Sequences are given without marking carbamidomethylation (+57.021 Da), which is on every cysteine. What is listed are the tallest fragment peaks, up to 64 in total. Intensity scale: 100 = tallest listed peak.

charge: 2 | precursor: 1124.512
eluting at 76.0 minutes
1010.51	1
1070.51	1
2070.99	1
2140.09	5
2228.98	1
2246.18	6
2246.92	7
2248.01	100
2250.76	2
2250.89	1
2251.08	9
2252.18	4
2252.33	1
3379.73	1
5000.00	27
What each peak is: y9 = 1010.51; prec = 2248.01
Possible peptides:
- GHDDLGDHYLDAGDFFNAIR | low, 60%

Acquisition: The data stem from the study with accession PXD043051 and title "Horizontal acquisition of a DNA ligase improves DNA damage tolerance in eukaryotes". This one is from Adineta vaga. Sample details: material: whole animal soluble protein extract. Peptides were generated by digestion with trypsin. Analysis was carried out on timsTOF Pro.